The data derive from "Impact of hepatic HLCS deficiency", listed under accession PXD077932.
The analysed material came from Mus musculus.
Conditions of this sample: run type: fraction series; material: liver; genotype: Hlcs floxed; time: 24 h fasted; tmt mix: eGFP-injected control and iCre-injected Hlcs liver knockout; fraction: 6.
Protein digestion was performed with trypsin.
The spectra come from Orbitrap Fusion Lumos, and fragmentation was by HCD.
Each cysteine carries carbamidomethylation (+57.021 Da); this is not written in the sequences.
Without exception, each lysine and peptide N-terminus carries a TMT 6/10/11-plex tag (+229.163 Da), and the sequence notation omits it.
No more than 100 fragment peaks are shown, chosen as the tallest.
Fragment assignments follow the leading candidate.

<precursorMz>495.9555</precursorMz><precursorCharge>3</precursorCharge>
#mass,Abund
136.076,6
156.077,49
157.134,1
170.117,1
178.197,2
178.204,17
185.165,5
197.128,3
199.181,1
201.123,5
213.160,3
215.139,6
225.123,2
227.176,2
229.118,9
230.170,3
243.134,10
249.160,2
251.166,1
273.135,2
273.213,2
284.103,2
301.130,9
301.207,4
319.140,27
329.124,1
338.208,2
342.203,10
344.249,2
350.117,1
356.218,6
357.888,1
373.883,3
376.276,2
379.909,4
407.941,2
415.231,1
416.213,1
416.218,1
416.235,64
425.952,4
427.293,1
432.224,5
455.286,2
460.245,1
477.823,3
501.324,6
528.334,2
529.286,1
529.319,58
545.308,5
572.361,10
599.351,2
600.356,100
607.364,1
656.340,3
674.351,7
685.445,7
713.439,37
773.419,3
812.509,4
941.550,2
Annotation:
| m/z | ion |
|---|---|
| 156.077 | y(1) +H |
| 319.140 | y(2) +Y |
| 432.224 | y(3) +L |
| 545.308 | y(4) +L |
| 674.351 | y(5) +E |
| 773.419 | y(6) +V |
| 301.207 | b(1) +A |
| 416.235 | b(2) +D |
| 529.319 | b(3) +I |
| 600.356 | b(4) +A |
| 713.439 | b(5) +L |
| 812.509 | b(6) +V |
| 941.550 | b(7) +E |
| 301.130 | y(2)-H2O |
| 656.340 | y(5)-H2O |
| 273.213 | a(1) |
| 501.324 | a(3) |
| 572.361 | a(4) |
| 685.445 | a(5) |
| 185.165 | int. LV-CO |
| 199.181 | int. LL-CO |
| 201.123 | int. DI-CO |
| 213.160 | int. LV |
| 215.139 | int. EL-CO |
| 225.123 | int. EL-H2O |
| 227.176 | int. LL |
| 229.118 | int. DI |
| 243.134 | int. EL |
| 338.208 | int. ELL-H2O |
| 342.203 | int. LVE |
| 356.218 | int. ELL |
| 455.286 | int. LVEL |
| 136.076 | Imm-Y |
| 230.170 | intact tag |
Ranked matches:
1. ADIALVELLYH [0.99]
Modified residues: only the fixed ones
Molecular formula: C67[13C]4H113N14[15N]O19
Matched intensity: 88%
Protein match: Glutathione S-transferase A3 (Gsta3, P30115)
Precursor neutral mass: 1484.845 Da
Order taken from the database: none